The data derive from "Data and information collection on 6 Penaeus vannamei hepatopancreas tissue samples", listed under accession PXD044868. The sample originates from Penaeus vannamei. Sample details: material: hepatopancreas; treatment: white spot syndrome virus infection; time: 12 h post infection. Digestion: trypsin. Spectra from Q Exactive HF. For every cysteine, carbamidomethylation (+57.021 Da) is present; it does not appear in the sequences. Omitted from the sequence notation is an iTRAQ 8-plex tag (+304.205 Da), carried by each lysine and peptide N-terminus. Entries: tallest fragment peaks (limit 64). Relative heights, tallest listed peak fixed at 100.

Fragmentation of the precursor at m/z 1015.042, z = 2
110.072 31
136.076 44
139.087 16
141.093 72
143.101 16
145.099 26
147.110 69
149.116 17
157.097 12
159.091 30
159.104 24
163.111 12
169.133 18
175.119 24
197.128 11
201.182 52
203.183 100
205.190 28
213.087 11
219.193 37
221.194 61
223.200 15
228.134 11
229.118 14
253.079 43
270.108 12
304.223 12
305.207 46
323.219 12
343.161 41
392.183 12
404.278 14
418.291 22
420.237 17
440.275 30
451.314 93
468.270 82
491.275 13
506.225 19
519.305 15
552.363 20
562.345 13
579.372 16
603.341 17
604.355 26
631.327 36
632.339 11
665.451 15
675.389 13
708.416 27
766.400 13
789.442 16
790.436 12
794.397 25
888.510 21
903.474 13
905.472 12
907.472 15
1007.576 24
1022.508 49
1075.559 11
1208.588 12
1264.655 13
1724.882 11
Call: YYYLDWIEQK [0.99]
Monoisotopic mass: 2028.0818 Da
Explained intensity: 31%
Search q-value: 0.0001
Cleavage: one end was not made by the enzyme
Stretches of unproven order: none
Peak labels: 136.076: immonium Y, 159.091: immonium W, 440.275: a1, 451.314: y1, 468.270: b1, 562.345: y2-NH3, 579.372: y2, 603.341: a2, 631.327: b2, 708.416: y3, 766.400: a3, 794.397: b3, 907.472: b4, 1007.576: y5, 1022.508: b5, 1208.588: b6